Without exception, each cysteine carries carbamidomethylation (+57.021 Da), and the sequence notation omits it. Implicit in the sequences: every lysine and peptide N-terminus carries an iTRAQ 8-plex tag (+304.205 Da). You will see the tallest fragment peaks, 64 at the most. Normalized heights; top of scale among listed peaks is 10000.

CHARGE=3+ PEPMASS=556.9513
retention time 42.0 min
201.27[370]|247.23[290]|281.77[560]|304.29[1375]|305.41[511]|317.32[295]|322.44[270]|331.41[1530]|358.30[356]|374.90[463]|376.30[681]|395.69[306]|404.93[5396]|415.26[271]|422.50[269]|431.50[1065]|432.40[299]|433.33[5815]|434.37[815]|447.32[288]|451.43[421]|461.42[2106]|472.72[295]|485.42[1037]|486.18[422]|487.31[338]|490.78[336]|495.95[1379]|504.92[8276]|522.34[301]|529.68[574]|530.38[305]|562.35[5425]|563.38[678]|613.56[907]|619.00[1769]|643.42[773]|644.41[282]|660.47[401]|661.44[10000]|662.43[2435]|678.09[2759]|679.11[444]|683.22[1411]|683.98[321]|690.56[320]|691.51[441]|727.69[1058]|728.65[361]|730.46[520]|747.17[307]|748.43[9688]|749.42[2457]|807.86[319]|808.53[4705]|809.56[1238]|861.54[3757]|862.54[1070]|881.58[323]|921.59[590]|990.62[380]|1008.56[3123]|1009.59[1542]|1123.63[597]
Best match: QEVM(+15.99)ISDLEER
How sure: 99%
PTMs: oxidation on M4
Molecular formula: C62[13C]7H117N18[15N]O26S
Calculated mass: 1667.8343 Da
Precursor mass error: -1.3 ppm
Protein: Myosin-10 (Myh10, Q9JLT0)
Residues: 1032-1042
Neutral mass: 1667.832 Da
Fragment annotation:
| m/z | ion |
|---|---|
| 304.29 | y2+ |
| 331.41 | y5++ |
| 374.90 | y6++ |
| 404.93 | b4++ |
| 415.26 | y3-H2O+ |
| 431.50 | y7++ |
| 433.33 | y3+ or b1+ |
| 461.42 | b5++ |
| 495.95 | b6-H2O++ or y8-H2O++ |
| 504.92 | y8++ or b6++ |
| 562.35 | b2+ or b7++ |
| 619.00 | y10++ or b8++ |
| 661.44 | y5+ or b3+ |
| 683.22 | b9++ |
| 730.46 | y6-H2O+ |
| 748.43 | y6+ |
| 749.42 | y6+ M+1 |
| 808.53 | b4+ |
| 809.56 | b4+ M+1 |
| 861.54 | y7+ |
| 862.54 | y7+ M+1 |
| 921.59 | b5+ |
| 1008.56 | y8+ |
| 1009.59 | y8+ M+1 |
| 1123.63 | b7+ |

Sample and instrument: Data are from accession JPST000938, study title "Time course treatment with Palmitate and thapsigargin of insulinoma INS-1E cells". The sample analysed here came from Rattus rattus. Proteins digested, iTRAQ 8-plex labelled, pooled, fractionated by liquid chromatography (fractions each run separately), analysed by LC-MS/MS on LTQ Orbitrap Velos. Recorded for this sample: material: INS-1E insulinoma cells; strain: INS-1E. Peptides were generated by digestion with trypsin. The measurements used LTQ Orbitrap Velos as the mass spectrometer and CID for fragmentation. Fragment masses are of low resolution, good to about 0.5 m/z.